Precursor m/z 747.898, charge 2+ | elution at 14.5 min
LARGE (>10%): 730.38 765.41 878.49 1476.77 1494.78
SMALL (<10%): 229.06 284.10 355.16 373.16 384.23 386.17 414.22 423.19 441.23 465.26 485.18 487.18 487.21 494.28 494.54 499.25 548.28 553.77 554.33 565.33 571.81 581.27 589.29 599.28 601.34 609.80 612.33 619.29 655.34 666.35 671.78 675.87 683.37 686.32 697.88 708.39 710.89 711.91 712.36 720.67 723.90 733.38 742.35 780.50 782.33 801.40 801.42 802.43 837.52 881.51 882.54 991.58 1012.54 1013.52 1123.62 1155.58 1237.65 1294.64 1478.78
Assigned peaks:
* 565.33 = y5
* 765.41 = y7
* 878.49 = y8
* 991.58 = y9
* 1237.65 = y11
* 683.37 = y12^2
* 730.38 = b6
* 355.16 = b3-18
* 599.28 = b5-18
* 712.36 = b6-18
* 1494.78 = precursor
Hits:
#1 EKDMLLAEAFSLK	99%
PTMs: none
Monoisotopic mass: 1493.7800 Da
Cleavages seen: 6 of 12
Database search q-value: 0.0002
Protein: Unconventional myosin-XVIIIa (Myo18a, Q9JMH9)
Location: 1483-1495
Protein's organism: Mus musculus
Measured neutral mass: 1493.781 Da

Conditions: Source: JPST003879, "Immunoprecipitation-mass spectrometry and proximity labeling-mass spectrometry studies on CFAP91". organism=Mus musculus. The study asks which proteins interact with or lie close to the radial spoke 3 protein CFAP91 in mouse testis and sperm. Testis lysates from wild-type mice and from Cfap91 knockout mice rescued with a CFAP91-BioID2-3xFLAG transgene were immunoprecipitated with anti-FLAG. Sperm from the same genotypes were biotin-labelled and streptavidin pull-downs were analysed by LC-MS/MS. Experimental condition: method: nanoLC-MS/MS, timsTOF Pro. The digest was prepared with trypsin.